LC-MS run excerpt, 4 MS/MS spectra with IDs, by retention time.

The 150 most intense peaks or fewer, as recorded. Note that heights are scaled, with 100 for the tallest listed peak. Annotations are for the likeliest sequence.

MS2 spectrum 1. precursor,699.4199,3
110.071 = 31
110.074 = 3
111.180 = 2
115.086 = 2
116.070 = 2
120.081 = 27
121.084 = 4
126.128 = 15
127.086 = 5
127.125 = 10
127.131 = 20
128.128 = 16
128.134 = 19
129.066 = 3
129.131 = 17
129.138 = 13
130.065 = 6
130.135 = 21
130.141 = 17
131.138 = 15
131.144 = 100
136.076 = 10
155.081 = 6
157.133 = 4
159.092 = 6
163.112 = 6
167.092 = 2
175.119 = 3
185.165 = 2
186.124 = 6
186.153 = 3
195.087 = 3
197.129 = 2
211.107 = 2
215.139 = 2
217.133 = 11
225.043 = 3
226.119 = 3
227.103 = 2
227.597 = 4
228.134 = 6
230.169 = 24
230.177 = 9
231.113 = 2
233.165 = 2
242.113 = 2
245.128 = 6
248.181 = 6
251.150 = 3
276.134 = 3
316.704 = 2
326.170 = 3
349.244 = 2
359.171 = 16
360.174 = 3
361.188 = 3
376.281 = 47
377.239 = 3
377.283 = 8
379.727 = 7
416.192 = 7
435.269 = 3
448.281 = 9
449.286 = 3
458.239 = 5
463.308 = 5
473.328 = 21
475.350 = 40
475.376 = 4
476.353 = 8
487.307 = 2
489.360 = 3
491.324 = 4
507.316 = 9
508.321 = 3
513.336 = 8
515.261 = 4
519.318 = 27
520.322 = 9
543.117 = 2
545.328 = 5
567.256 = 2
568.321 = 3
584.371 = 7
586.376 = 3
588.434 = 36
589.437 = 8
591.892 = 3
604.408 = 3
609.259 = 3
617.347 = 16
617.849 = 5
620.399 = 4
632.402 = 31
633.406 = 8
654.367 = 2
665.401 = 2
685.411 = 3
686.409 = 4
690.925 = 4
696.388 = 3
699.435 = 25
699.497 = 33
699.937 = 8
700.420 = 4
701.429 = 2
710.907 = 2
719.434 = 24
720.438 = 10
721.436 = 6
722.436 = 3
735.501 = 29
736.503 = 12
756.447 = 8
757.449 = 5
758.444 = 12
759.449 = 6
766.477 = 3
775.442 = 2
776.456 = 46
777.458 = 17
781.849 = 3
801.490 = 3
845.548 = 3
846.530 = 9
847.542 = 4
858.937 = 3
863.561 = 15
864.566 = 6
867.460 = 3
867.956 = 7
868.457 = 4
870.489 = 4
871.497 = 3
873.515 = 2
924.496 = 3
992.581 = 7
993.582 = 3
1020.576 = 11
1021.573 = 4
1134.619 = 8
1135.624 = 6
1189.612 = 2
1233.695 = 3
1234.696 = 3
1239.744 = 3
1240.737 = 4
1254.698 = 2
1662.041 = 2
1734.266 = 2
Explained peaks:
- 120.081: imm(F)
- 121.084: imm(F) iso1
- 126.128: tag reporter
- 127.086: internal GP-CO
- 127.125: tag reporter
- 127.131: tag reporter
- 128.128: tag reporter
- 128.134: tag reporter
- 129.131: tag reporter
- 129.138: tag reporter
- 130.135: tag reporter
- 130.141: tag reporter
- 131.138: tag reporter
- 131.144: tag reporter
- 155.081: internal GP
- 217.133: internal PF-CO
- 228.134: internal VQ
- 245.128: internal PF
- 276.134: internal QF
- 361.188: internal FNV
- 376.281: y1
- 377.283: y1 iso1
- 448.281: b2
- 449.286: b2 iso1
- 475.350: y2
- 476.353: y2 iso1
- 491.324: a3
- 519.318: b3
- 520.322: b3 iso1
- 588.434: y3
- 589.437: y3 iso1
- 604.408: a4
- 632.402: b4
- 633.406: b4 iso1
- 719.434: b5
- 720.438: b5 iso1
- 721.436: b5 iso2
- 722.436: b5 iso3
- 735.501: y4
- 736.503: y4 iso1
- 758.444: b6-H2O
- 759.449: b6-H2O iso1
- 776.456: b6
- 777.458: b6 iso1
- 846.530: y5-NH3
- 863.561: y5
- 864.566: y5 iso1
- 873.515: b7
- 992.581: a8
- 993.582: a8 iso1
- 1020.576: b8
- 1021.573: b8 iso1
- 1134.619: b9
- 1135.624: b9 iso1
- 1233.695: b10
- 1234.696: b10 iso1
Top hit: [+229.1629]-AFAISGPFNVQFLVK[+229.1629]
ID confidence: 90%
Runners-up: nothing close
Chemical formula: C96[13C]8H160N20[15N]2O23; Theoretical neutral mass: 2095.2236 Da; Explained intensity: 62%; Cleavages seen: 13 of 14; Organism: Mus musculus

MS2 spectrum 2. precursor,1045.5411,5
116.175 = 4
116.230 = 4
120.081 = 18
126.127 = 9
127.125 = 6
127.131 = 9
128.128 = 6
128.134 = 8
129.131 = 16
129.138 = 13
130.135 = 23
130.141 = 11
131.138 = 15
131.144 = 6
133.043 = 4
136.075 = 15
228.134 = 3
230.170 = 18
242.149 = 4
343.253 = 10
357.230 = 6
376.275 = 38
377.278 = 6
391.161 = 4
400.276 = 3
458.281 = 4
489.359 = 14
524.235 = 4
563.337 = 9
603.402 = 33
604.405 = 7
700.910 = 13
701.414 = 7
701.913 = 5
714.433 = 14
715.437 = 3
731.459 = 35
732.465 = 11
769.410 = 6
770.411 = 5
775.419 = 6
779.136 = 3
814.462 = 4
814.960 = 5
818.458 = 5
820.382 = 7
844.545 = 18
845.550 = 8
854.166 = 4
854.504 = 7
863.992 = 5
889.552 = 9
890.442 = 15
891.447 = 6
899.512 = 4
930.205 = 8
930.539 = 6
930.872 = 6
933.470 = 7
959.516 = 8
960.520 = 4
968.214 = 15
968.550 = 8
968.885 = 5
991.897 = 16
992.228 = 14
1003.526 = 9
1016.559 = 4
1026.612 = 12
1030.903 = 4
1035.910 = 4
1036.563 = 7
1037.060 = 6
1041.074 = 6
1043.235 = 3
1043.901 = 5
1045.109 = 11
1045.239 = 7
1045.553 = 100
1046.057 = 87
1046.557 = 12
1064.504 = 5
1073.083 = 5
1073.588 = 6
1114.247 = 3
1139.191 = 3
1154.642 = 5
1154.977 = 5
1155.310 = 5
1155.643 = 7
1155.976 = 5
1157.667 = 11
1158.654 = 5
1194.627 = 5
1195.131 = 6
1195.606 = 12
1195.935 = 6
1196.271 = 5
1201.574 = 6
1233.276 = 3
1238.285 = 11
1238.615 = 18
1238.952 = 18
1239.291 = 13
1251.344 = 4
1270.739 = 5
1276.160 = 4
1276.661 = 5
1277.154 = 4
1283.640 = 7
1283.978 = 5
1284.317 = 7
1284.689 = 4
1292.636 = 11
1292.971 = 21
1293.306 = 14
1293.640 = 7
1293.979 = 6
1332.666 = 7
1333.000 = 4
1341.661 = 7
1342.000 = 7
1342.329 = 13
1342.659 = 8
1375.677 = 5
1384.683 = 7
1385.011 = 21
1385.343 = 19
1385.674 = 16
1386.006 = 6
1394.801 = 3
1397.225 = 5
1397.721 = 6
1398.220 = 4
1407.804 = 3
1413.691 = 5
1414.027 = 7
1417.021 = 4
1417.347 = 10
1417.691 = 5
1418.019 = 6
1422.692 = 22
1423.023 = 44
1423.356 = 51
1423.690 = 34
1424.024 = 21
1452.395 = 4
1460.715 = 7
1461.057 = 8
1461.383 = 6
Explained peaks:
- 120.081: imm(F)
- 126.127: tag reporter
- 127.125: tag reporter
- 127.131: tag reporter
- 128.128: tag reporter
- 128.134: tag reporter
- 129.131: tag reporter
- 129.138: tag reporter
- 130.135: tag reporter
- 130.141: tag reporter
- 131.138: tag reporter
- 131.144: tag reporter
- 136.075: imm(Y)
- 228.134: internal LN
- 230.170: cleaved tag
- 242.149: internal IQ
- 343.253: b1
- 376.275: y1
- 377.278: y1 iso1
- 391.161: internal FEN
- 400.276: b2
- 489.359: y2
- 563.337: b3
- 603.402: y3
- 604.405: y3 iso1
- 714.433: y4-NH3
- 715.437: y4-NH3 iso1
- 731.459: y4
- 732.465: y4 iso1
- 775.419: b5
- 844.545: y5
- 845.550: y5 iso1
- 890.442: b6
- 891.447: b6 iso1
- 933.470: y13-H2O(2+)
- 959.516: b13(2+)
- 1003.526: b7
- 1073.083: b15(2+)
- 1073.588: b15(2+) iso1
- 1194.627: b17(2+)
- 1195.131: b17(2+) iso1
- 1238.285: b27(3+)
- 1238.615: b27(3+) iso1
- 1238.952: b27(3+) iso2
- 1239.291: b27(3+) iso3
- 1276.160: b18(2+)
- 1276.661: b18(2+) iso1
- 1277.154: b18(2+) iso2
- 1292.636: b28(3+)
- 1292.971: b28(3+) iso1
- 1293.306: b28(3+) iso2
- 1293.640: b28(3+) iso3
- 1341.661: b29(3+)
- 1342.000: b29(3+) iso1
- 1342.329: b29(3+) iso2
- 1342.659: b29(3+) iso3
- 1384.683: b30(3+)
- 1385.011: b30(3+) iso1
- 1385.343: b30(3+) iso2
- 1385.674: b30(3+) iso3
- 1397.225: b20(2+)
- 1397.721: b20(2+) iso1
- 1398.220: b20(2+) iso2
- 1422.692: b31(3+)
- 1423.023: b31(3+) iso1
- 1423.356: b31(3+) iso2
- 1423.690: b31(3+) iso3
Top hit: [+229.1629]-IGYPDDIISNENK[+229.1629]LNNEYLELNYREDEYFENIIQNLK[+229.1629] isolated at M+1
ID confidence: 90%
Runners-up: nothing close
Chemical formula: C226[13C]12H364N53[15N]3O75; Theoretical neutral mass: 5221.6704 Da; Explained intensity: 55%; Cleavages seen: 21 of 36; Organism: Mus musculus

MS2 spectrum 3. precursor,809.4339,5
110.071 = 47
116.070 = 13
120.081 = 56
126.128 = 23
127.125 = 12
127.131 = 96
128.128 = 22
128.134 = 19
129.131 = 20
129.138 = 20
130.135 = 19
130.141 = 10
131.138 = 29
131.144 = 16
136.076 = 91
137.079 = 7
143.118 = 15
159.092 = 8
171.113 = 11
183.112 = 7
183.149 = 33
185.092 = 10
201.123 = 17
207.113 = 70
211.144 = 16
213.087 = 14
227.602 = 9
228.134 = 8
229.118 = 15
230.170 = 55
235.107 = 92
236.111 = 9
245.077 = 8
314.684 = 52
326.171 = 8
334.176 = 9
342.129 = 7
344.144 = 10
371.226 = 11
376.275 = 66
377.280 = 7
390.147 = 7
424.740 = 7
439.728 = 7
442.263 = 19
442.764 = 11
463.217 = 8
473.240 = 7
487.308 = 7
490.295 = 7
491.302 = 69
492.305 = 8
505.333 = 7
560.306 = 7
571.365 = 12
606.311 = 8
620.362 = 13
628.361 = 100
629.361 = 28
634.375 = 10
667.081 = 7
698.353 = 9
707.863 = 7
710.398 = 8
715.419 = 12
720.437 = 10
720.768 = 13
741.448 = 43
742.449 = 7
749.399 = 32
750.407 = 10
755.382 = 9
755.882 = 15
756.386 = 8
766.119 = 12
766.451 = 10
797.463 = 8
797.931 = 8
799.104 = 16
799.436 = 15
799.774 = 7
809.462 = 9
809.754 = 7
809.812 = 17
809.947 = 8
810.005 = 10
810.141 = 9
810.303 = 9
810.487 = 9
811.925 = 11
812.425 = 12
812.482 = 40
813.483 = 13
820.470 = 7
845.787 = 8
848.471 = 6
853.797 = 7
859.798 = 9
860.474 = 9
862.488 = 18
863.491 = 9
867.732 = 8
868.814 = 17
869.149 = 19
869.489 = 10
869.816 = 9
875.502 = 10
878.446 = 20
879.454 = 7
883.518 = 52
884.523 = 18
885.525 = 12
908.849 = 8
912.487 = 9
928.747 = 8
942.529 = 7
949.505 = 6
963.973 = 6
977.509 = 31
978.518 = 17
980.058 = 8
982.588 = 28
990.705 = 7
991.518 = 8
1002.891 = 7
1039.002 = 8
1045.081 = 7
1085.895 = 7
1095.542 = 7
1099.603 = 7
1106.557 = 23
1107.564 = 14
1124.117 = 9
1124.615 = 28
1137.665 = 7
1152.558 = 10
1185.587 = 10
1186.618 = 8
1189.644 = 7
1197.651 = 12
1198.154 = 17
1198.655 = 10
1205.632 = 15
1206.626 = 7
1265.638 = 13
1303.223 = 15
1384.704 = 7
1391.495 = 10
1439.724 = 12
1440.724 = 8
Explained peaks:
- 110.071: imm(H)
- 120.081: imm(F)
- 126.128: tag reporter
- 127.125: tag reporter
- 127.131: tag reporter
- 128.128: tag reporter
- 128.134: tag reporter
- 129.131: tag reporter
- 129.138: tag reporter
- 130.135: tag reporter
- 130.141: tag reporter
- 131.138: tag reporter
- 131.144: tag reporter
- 136.076: imm(Y)
- 137.079: imm(Y) iso1
- 143.118: internal AV-CO
- 171.113: internal AV
- 183.149: internal PI-CO
- 185.092: internal DP-CO
- 201.123: internal VE-CO
- 207.113: a2
- 211.144: internal PI
- 213.087: internal DP
- 228.134: internal NL
- 229.118: internal VE
- 230.170: cleaved tag
- 235.107: b2
- 236.111: b2 iso1
- 245.077: internal ED
- 314.684: y3(2+)
- 326.171: internal IDP
- 334.176: b3
- 344.144: internal VED
- 371.226: y4(2+)
- 376.275: y1
- 377.280: y1 iso1
- 442.263: y6(2+)
- 442.764: y6(2+) iso1
- 463.217: b4
- 473.240: internal DPIF
- 487.308: internal K[+229.1629]E
- 491.302: y2
- 492.305: y2 iso1
- 505.333: internal FK[+229.1629]
- 606.311: b8(2+)
- 620.362: internal DFK[+229.1629]
- 628.361: y3
- 629.361: y3 iso1
- 634.375: internal FK[+229.1629]E
- 715.419: internal K[+229.1629]EID
- 741.448: y4
- 742.449: y4 iso1
- 749.399: internal EDFK[+229.1629]
- 750.407: internal EDFK[+229.1629] iso1
- 812.482: y5
- 813.483: y5 iso1
- 868.814: y19(3+)
- 869.149: y19(3+) iso1
- 869.489: y19(3+) iso2
- 869.816: y19(3+) iso3
- 883.518: y6
- 884.523: y6 iso1
- 885.525: y6 iso2
- 982.588: y7
- 1045.081: y14(2+)
- 1124.117: y16(2+)
- 1197.651: y17(2+)
- 1198.154: y17(2+) iso1
- 1198.655: y17(2+) iso2
- 1439.724: b10
- 1440.724: b10 iso1
Top hit: YAVEDFK[+229.1629]EIDPIFGTMK[+229.1629]DFENLVAAIHDK[+229.1629]
ID confidence: 99%
Runners-up: nothing close
Chemical formula: C178[13C]12H291N38[15N]3O53S; Theoretical neutral mass: 4042.1370 Da; Explained intensity: 68%; Cleavages seen: 15 of 28; Organism: Mus musculus

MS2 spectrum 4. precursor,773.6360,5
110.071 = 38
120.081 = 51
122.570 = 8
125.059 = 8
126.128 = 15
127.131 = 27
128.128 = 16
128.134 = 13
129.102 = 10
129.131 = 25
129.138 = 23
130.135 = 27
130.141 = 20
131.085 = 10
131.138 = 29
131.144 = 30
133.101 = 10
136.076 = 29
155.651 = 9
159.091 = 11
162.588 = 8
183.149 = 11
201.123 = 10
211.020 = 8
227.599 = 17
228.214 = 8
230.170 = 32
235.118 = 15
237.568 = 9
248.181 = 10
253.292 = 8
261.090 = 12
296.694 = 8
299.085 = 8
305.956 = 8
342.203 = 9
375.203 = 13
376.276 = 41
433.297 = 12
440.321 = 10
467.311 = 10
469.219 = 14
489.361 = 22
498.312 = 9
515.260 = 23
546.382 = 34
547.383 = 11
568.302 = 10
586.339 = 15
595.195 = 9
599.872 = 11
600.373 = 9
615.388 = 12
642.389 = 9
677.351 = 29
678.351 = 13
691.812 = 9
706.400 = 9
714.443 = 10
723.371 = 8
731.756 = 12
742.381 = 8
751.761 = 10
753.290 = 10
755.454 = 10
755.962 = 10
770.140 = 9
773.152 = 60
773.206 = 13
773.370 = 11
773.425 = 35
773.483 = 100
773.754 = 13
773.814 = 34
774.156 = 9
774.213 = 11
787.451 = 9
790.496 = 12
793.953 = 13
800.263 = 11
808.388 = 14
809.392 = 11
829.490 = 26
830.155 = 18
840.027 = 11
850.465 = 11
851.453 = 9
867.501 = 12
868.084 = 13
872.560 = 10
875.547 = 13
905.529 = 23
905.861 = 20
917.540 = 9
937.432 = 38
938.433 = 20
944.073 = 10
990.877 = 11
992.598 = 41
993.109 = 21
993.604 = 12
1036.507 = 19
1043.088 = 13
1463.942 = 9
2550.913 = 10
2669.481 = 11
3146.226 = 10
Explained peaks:
- 110.071: imm(H)
- 120.081: imm(F)
- 126.128: tag reporter
- 127.131: tag reporter
- 128.128: tag reporter
- 128.134: tag reporter
- 129.131: tag reporter
- 129.138: tag reporter
- 130.135: tag reporter
- 130.141: tag reporter
- 131.138: tag reporter
- 131.144: tag reporter
- 230.170: cleaved tag
- 342.203: internal EVL
- 375.203: internal FLN
- 376.276: y1
- 467.311: y4(2+)
- 677.351: b4
- 678.351: b4 iso1
- 790.496: y10(2+)
- 808.388: b5
- 809.392: b5 iso1
- 829.490: y18(3+)
- 840.027: y11(2+)
- 875.547: y12(2+)
- 905.529: y20(3+)
- 905.861: y20(3+) iso1
- 937.432: b6
- 938.433: b6 iso1
- 944.073: y13(2+)
- 992.598: y14(2+)
- 1036.507: b7
Top hit: [+229.1629]-ISSC[+57.0215]MEVLDLFLNQPHAVLSSFVLAEK[+229.1629]K[+229.1629] isolated at M+1
ID confidence: 90%
Runners-up: nothing close
Chemical formula: C167[13C]12H291N38[15N]3O48S2; Theoretical neutral mass: 3862.1345 Da; Explained intensity: 41%; Cleavages seen: 13 of 27; Organism: Mus musculus

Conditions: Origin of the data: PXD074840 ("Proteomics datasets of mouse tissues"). The sample is from Mus musculus. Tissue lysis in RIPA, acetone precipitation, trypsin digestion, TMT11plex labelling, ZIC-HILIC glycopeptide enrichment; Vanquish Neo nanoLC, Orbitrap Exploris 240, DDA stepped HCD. Proteins were digested with trypsin. Spectra from Orbitrap Exploris 240, fragmentation method HCD.